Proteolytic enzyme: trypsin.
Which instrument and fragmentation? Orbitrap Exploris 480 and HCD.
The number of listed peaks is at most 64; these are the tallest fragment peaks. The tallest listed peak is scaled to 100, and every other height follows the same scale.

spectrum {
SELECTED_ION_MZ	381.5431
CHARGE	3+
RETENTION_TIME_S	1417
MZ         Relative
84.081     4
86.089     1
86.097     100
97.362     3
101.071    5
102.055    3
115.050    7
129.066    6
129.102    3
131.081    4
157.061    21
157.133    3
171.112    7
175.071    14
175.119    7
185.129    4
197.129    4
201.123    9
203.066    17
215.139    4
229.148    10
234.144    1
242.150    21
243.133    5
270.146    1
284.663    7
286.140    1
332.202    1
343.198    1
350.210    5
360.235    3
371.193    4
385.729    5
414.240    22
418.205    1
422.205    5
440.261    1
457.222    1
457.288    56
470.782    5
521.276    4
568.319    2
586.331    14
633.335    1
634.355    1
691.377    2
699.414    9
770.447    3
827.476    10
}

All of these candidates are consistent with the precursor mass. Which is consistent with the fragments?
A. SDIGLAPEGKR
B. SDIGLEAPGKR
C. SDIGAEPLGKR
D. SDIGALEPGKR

Select D (SDIGALEPGKR). b and y ions that find a matching peak: 9 for A, 10 for B, 10 for C and 13 for D.

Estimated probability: 0.99
Marked peaks: 175.119 -> y1 +R, 360.235 -> y3 +GK, 457.288 -> y4 +P, 229.148 -> y4^2, 586.331 -> y5 +E, 699.414 -> y6 +L, 350.210 -> y6^2, 770.447 -> y7 +A, 385.729 -> y7^2, 827.476 -> y8 +G, 414.240 -> y8^2, 470.782 -> y9^2 +I, 203.066 -> b2 +SD, 440.261 -> y4-NH3, 568.319 -> y5-H2O, 284.663 -> y5-H2O^2, 175.071 -> a2, 101.071 -> int(GA-CO), 129.066 -> int(GA), 157.133 -> int(AL-CO), 171.112 -> int(IG), 185.129 -> int(AL), 215.139 -> int(LE-CO), 242.150 -> int(IGA), 243.133 -> int(LE), 286.140 -> int(DIG), 371.193 -> int(GALE), 84.081 -> imm(K-NH3), 86.097 -> imm(L/I), 102.055 -> imm(E)